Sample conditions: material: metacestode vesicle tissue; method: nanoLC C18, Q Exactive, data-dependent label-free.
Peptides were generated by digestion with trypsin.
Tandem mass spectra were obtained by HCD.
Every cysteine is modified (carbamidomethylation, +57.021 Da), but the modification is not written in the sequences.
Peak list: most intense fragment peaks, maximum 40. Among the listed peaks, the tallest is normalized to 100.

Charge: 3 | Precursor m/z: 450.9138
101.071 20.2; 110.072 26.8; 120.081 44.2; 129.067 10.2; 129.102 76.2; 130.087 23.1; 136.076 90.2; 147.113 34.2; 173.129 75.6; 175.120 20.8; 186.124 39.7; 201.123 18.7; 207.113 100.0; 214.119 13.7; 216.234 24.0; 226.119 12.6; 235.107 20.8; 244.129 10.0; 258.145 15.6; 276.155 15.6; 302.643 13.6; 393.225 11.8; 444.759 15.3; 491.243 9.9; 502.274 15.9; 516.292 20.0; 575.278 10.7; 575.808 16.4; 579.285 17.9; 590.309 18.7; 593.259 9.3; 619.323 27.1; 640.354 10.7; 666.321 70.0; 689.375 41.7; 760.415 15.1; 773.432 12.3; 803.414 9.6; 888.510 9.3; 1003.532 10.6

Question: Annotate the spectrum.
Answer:
- y(1), 147.113
- y(2), 276.155
- y(6), 760.415
- y(7), 888.510
- y(7)++, 444.759
- y(8), 1003.532
- y(8)++, 502.274
- y(9)++, 575.808
- y(10)++, 619.323
- b(2), 201.123
- y(1)-H2O, 129.102
- y(1)-NH3, 130.087
- y(2)-H2O, 258.145
- a(2), 173.129
- Q immonium, 101.071
- F immonium, 120.081

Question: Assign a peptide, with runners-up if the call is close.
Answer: LSFDKDKQIEK [0.99]

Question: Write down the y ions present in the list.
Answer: y1, y2, y6, y7, y8, y9 and y10.

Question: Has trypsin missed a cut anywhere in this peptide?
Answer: Yes: after K5 and K7 (2 in all).

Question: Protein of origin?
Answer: Transaldolase (EmuJ_000092800, A0A087VYA8), residues 103 to 113.